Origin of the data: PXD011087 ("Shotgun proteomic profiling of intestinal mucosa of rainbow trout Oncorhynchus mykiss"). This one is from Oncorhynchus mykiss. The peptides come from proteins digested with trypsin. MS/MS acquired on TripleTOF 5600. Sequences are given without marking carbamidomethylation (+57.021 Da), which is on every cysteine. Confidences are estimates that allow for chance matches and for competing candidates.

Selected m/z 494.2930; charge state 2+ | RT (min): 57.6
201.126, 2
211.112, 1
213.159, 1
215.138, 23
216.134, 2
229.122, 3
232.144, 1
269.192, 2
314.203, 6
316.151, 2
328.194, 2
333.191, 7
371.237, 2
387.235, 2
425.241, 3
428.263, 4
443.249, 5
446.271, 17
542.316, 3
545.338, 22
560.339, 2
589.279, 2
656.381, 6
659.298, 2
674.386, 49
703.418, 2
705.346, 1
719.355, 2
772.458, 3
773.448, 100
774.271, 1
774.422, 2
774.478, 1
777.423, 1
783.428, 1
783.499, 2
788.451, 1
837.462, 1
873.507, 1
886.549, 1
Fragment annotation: 232.144 is y_2 +GR; 333.191 is y_3 +T; 446.271 is y_4 +L; 545.338 is y_5 +V; 674.386 is y_6 +E; 773.448 is y_7 +V; 387.235 is y_7²⁺; 886.549 is y_8 +L; 215.138 is b_2 +TL; 314.203 is b_3 +V; 443.249 is b_4 +E; 542.316 is b_5 +V; 428.263 is y_4-H2O; 656.381 is y_6-H2O; 425.241 is b_4-H2O; 213.159 is internal LV
Sequence: TLVEVLTGR
Probability: 0.99
Close rivals: none
Calculated mass: 986.5760 Da
Precursor error: -4.7 ppm
Matched intensity: 86%
Bond coverage: 7 of 8
Neutral mass: 986.571 Da